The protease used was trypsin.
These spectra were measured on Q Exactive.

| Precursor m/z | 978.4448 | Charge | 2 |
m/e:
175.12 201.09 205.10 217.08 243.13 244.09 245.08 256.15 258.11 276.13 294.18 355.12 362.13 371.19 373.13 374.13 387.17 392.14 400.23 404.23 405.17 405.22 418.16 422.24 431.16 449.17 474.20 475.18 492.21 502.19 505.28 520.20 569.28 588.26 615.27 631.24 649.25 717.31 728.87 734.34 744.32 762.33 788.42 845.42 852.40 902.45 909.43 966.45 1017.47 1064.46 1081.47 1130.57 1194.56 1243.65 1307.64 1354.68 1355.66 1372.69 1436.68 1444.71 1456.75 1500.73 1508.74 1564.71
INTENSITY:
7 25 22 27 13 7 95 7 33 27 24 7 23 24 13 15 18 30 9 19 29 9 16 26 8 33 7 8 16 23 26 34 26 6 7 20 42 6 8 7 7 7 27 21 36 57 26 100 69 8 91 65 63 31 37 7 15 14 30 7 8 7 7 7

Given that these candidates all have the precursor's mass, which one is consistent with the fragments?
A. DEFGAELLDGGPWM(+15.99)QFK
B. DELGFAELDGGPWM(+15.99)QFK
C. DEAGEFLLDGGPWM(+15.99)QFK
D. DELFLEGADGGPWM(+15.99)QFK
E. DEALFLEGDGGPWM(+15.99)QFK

A: DEFGAELLDGGPWM(+15.99)QFK.

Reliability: 99%
Marked peaks: {"201.09": "internal AE", "205.10": "internal FG", "217.08": "a2", "243.13": "internal EL", "245.08": "b2", "258.11": "internal GAE", "276.13": "internal QF", "294.18": "y2", "371.19": "internal GAEL", "374.13": "b3-H2O", "392.14": "b3", "404.23": "y3-H2O", "422.24": "y3", "431.16": "b4-H2O", "449.17": "b4", "492.21": "a5", "502.19": "b5-H2O", "505.28": "y4-CH4SO", "520.20": "b5", "569.28": "y4", "631.24": "b6-H2O", "649.25": "b6", "734.34": "a7", "744.32": "b7-H2O", "762.33": "b7", "852.40": "y6", "902.45": "y8-CH4SO", "909.43": "y7", "966.45": "y8", "1017.47": "y9-CH4SO", "1064.46": "y9-NH3", "1081.47": "y9", "1130.57": "y10-CH4SO", "1194.56": "y10", "1307.64": "y11", "1372.69": "y12-CH4SO", "1436.68": "y12"}